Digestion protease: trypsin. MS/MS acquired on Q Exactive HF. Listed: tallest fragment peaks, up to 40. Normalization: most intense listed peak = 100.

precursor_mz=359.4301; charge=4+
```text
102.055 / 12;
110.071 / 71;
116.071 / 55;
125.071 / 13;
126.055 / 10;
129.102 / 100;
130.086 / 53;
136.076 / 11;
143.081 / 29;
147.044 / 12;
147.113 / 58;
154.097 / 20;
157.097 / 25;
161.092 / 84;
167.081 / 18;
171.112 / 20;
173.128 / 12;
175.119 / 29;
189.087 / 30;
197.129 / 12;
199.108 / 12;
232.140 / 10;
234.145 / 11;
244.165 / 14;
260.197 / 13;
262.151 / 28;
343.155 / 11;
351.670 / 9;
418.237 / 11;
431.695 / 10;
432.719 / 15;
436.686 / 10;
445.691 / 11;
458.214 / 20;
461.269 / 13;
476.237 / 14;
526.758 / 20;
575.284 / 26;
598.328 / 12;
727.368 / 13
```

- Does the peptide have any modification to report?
  None to report.

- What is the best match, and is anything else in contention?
  TSPPTSHEHSNIK 0.99

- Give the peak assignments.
  Imm-E = 102.055, Imm-H = 110.071, y1-H2O = 129.102, y1-NH3 = 130.086, y1 = 147.113, a2 = 161.092, int(PT-CO) = 171.112, b2 = 189.087, int(PT) = 199.108, y2 = 260.197, y7++ = 432.719, y4 = 461.269, y8++ = 476.237, y9++ = 526.758, y10++ = 575.284, y5 = 598.328, y6 = 727.368

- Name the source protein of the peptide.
  Protein HBT1 (HBT1, Q07653), residues 145 to 157.

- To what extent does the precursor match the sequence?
  m/z calculated: 359.4298. Resulting error: +1.0 ppm.